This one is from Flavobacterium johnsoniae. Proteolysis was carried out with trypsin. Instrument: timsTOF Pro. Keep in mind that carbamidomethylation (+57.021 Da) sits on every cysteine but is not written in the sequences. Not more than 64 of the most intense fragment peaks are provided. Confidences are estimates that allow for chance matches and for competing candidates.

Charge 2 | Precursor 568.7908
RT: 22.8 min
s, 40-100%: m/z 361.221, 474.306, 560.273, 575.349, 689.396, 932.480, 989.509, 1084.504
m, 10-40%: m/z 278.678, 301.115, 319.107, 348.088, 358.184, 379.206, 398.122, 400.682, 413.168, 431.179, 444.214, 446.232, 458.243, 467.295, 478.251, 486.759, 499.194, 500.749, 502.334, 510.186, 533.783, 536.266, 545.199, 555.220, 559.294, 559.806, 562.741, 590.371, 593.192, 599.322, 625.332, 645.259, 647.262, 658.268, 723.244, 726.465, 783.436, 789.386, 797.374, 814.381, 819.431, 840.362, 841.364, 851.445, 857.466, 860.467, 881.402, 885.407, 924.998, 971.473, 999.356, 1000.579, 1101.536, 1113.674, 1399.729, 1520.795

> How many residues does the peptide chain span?
10 amino acid residues.

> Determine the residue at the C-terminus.
Arginine, symbol R.

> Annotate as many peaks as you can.
- y3 +SVR, 361.221
- y4 +I, 474.306
- y5 +T, 575.349
- y6 +N, 689.396
- y8 +NE, 932.480
- y9 +G, 989.509
- b5-NH3, 545.199
- b6-H2O, 645.259
- precursor-NH3++, 560.273
- internal GNE, 301.115

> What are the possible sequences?
FGNENTISVR
Probability correct: 99%

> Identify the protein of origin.
Candidate beta-glycosidase Glycoside hydrolase family 2 (Fjoh_3111, A5FF86), residues 142 to 151.

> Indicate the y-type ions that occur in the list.
y3, y4, y5, y6, y8 and y9.

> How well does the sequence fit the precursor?
The calculated m/z equals 568.7884; accordingly, the error equals +4.3 ppm.

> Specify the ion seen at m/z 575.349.
Ion: y5. m/z: 575.349. Corresponds to the last 5 residues (TISVR), charge 1+.